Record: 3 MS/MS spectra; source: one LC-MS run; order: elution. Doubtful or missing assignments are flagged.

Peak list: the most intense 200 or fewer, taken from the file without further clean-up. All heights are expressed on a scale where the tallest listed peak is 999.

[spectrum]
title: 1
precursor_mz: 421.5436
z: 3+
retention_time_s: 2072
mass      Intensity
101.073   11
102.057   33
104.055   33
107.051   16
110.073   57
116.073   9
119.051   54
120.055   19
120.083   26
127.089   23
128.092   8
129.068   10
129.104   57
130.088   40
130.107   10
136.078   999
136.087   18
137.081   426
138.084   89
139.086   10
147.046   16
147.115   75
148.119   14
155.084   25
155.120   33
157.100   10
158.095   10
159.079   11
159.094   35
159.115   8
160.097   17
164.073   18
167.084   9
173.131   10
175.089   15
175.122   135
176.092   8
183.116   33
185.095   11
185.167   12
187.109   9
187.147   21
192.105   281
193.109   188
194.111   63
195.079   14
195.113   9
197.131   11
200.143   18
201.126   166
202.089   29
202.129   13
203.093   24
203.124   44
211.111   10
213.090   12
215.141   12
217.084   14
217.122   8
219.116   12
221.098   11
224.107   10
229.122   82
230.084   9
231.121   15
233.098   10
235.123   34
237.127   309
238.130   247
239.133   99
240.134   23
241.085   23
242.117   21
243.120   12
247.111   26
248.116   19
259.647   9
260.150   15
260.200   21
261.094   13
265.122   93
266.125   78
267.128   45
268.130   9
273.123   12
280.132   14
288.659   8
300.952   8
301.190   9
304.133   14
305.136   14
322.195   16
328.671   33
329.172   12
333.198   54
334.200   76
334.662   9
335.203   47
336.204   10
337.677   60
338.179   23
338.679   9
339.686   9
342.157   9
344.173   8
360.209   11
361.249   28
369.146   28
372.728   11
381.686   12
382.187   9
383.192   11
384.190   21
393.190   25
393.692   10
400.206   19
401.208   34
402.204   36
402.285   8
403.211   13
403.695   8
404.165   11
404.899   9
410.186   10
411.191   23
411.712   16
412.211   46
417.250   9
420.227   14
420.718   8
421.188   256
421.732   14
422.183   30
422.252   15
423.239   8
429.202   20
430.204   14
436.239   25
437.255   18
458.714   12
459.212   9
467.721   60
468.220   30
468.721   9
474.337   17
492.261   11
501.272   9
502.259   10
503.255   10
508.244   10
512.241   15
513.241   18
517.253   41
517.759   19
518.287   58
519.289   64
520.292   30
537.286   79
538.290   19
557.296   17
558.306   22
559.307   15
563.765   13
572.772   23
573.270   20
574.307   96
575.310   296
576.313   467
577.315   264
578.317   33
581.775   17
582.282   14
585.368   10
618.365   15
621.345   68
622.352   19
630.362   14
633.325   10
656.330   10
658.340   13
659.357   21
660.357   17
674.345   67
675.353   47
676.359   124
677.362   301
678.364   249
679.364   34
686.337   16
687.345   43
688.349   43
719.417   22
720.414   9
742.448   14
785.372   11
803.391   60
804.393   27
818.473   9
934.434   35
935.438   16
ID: VEVMEHTNFR picked at isotope +1 - probable, 90%
Mods: none
Marked peaks:
E immonium: 102.057
M immonium: 104.055
H immonium: 110.073
F immonium: 120.083
y1-NH3: 158.095
y1: 175.122
a2: 201.126
a2 iso1: 202.129
b2-H2O: 211.111
b2: 229.122
y2: 322.195
y5-H2O 2+: 328.671
y5-H2O 2+ iso1: 329.172
y5 2+: 337.677
y5 2+ iso1: 338.179
y5 2+ iso2: 338.679
y6-H2O 2+: 393.190
y6-H2O 2+ iso1: 393.692
y6 2+: 402.204
y3: 436.239
y7-H2O 2+: 458.714
y7-H2O 2+ iso1: 459.212
y7 2+: 467.721
y7 2+ iso1: 468.220
y7 2+ iso2: 468.721
y8 2+: 517.253
y8 2+ iso1: 517.759
y4: 537.286
y4 iso1: 538.290
y9-H2O 2+: 572.772
y9-H2O 2+ iso1: 573.270
y9 2+: 581.775
y9 2+ iso1: 582.282
y5-H2O: 656.330
y5: 674.345
y5 iso1: 675.353
y6: 803.391
y6 iso1: 804.393
y7: 934.434
y7 iso1: 935.438

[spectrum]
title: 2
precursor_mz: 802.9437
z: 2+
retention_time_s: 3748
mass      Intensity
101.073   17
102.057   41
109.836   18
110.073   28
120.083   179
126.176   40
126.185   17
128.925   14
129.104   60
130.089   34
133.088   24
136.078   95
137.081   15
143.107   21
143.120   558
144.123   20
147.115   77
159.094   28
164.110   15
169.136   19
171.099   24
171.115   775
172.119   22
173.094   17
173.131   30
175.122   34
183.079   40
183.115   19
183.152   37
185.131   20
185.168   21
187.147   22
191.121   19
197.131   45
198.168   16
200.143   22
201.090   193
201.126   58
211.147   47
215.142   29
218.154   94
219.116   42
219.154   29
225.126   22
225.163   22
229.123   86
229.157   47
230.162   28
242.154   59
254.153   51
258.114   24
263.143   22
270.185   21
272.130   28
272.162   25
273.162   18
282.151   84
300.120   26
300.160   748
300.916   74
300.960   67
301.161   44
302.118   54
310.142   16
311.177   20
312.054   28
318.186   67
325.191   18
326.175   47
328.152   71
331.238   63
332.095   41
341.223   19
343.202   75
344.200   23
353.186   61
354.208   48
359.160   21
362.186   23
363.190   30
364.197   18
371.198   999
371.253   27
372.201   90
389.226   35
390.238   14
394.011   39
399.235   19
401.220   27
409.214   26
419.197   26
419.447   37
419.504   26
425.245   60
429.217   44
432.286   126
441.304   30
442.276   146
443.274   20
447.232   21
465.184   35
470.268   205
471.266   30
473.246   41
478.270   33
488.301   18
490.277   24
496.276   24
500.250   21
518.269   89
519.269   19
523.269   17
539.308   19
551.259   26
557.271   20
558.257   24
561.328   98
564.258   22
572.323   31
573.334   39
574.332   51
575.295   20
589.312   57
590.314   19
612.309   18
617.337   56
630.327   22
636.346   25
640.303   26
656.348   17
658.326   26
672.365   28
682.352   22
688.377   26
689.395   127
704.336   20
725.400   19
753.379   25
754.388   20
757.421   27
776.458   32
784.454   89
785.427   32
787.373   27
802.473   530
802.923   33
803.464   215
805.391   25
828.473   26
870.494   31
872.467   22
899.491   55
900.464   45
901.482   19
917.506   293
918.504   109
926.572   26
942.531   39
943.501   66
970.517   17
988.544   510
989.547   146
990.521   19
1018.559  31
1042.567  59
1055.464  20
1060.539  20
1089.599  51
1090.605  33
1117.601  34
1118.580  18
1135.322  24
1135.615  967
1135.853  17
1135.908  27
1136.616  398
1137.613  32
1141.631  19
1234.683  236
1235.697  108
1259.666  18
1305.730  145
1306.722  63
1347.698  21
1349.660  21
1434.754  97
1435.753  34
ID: not identified

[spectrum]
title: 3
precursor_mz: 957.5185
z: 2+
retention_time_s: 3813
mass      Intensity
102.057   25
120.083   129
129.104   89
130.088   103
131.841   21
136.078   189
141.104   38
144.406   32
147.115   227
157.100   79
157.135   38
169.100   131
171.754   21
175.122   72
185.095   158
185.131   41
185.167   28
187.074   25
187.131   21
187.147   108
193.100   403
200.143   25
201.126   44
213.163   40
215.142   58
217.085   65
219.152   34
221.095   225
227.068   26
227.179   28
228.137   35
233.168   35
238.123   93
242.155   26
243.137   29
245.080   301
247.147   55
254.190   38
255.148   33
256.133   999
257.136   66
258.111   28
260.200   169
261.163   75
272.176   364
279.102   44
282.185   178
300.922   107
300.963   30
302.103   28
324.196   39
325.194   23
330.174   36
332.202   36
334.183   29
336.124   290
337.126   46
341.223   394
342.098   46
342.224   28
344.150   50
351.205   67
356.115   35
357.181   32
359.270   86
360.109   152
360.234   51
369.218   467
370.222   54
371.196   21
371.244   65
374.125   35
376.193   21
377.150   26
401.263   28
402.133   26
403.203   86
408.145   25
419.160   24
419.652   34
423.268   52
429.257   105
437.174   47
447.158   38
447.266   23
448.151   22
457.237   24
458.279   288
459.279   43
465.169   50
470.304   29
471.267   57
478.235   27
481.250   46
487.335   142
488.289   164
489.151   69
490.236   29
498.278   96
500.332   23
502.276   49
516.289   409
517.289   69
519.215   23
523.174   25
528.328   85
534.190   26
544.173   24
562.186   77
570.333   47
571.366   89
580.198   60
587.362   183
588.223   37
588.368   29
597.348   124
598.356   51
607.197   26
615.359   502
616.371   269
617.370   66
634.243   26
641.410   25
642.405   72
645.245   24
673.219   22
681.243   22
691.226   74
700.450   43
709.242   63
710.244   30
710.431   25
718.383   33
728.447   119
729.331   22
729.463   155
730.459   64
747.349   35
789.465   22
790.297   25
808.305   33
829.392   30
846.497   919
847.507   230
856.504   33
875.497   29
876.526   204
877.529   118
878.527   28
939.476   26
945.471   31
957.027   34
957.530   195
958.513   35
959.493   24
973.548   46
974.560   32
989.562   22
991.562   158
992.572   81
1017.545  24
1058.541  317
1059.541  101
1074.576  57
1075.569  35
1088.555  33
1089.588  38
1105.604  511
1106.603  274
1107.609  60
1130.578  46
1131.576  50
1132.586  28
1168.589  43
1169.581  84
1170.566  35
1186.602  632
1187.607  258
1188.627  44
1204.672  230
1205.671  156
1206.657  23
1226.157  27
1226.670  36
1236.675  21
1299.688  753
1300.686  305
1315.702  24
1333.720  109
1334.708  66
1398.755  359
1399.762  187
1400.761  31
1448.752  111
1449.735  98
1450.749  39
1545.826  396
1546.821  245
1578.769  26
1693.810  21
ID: unknown

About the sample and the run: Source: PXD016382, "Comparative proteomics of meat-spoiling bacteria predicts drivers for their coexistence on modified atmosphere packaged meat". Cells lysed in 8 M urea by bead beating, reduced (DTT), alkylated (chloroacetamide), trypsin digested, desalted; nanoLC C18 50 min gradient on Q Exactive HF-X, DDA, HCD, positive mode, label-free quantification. Recorded for this sample: material: bacterial cells; medium: meat simulation medium; time: exponential growth phase. The protein sample was treated with trypsin for digestion. Mass spectrometer Q Exactive HF-X, fragmentation HCD.